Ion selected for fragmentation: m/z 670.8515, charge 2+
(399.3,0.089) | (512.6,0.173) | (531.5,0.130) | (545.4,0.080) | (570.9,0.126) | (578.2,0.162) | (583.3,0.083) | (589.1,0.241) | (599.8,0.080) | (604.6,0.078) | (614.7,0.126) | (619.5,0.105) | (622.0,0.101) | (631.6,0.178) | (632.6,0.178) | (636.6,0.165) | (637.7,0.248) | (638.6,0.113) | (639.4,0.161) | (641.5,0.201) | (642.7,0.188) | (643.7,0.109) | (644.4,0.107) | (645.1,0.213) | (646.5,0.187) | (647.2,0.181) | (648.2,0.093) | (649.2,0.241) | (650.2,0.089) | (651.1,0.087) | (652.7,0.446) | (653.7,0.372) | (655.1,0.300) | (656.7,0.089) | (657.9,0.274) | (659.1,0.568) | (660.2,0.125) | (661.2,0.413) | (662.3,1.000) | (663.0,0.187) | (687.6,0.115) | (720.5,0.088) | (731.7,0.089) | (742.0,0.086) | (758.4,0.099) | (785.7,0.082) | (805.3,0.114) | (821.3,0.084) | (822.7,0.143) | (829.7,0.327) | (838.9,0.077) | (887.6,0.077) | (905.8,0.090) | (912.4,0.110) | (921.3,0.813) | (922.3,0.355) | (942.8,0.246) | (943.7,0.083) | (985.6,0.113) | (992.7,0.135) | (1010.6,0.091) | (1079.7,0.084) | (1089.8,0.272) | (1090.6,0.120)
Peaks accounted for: b3 399.3, b4 512.6, b6-H2O 636.6, p-H2O 2+ 662.3, y7 687.6, y8 758.4, y9 829.7, y10 942.8, y10 isotope 943.7, y11 1089.8
Sequences that fit:
1. NHFIAAGTPADVK	0.90
Elemental formula: C60H93N17O18 | Theoretical neutral mass: 1339.6884 Da | Share of listed intensity explained: 21% | Cleavages seen: 5 of 12 | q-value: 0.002 | Observed mass: 1339.688 Da | Order not shown by the fragments: N1-H2, G7-K13

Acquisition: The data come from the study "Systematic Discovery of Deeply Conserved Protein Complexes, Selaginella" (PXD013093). Organism of origin: Selaginella moellendorffii. The sample: run type: fraction series; material: green tissue; extract: native protein extract, size exclusion chromatography; fraction: SEC fraction 06. Digestion of the proteins employed trypsin. Instrument | Orbitrap Fusion Lumos. The fragment scans are low resolution (about ±0.5 m/z).